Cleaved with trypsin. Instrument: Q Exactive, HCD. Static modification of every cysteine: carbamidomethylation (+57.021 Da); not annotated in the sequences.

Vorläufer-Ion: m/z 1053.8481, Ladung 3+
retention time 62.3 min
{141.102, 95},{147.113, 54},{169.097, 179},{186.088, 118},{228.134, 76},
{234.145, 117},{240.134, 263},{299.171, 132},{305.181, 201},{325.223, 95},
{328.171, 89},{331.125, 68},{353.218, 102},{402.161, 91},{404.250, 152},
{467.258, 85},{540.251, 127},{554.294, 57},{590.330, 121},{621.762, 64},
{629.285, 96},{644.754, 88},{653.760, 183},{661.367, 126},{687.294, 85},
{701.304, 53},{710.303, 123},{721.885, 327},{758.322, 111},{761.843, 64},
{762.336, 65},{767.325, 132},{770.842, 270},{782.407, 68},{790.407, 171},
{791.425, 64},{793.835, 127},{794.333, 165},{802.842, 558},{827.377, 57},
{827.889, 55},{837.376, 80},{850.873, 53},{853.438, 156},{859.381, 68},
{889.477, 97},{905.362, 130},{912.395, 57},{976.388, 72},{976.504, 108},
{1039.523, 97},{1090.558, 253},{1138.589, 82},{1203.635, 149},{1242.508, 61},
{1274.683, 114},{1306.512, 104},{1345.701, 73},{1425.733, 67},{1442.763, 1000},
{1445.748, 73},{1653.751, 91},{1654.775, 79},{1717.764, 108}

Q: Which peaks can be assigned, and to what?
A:
1442.763 y14
802.842 b17 2+
721.885 y14 2+
240.134 internal PAA
1090.558 y10
305.181 y3
653.760 b14 2+
169.097 internal PA
790.407 y7
794.333 b17-NH3 2+
404.250 y4
1203.635 y11
767.325 b16 2+
299.171 internal INA
905.362 b9
793.835 b17-H2O 2+
540.251 b6
661.367 y6
710.303 b15 2+
590.330 y5
186.088 internal NA
234.145 y2
1274.683 y12
758.322 b8
976.504 y9
1717.764 b18
1306.512 b14
353.218 internal ALPA
889.477 y8
141.102 internal PA-CO
328.171 b4
644.754 b14-H2O 2+
687.294 b7
467.258 internal PAALN
228.134 internal IN
1345.701 y13
976.388 b10
859.381 b18 2+
331.125 internal GGTD
1425.733 y14-NH3
1242.508 b14-CH4SO
554.294 internal PAALNS
912.395 b10-CH4SO
147.113 y1
701.304 b15-H2O 2+
850.873 b18-NH3 2+

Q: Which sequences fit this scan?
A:
1. GGGRPDM[Oxidation]AM[Oxidation]AGGTDINALPAALNSVEAWVASK: 0.99

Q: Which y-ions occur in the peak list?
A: y1, y2, y3, y4, y5, y6, y7, y8, y9, y10, y11, y12, y13 and y14.

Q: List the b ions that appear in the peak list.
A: b4, b6, b7, b8, b9, b10, b14, b15, b16, b17 and b18.

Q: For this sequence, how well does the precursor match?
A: The m/z calculates to 1053.8448, so the error is +3.2 ppm.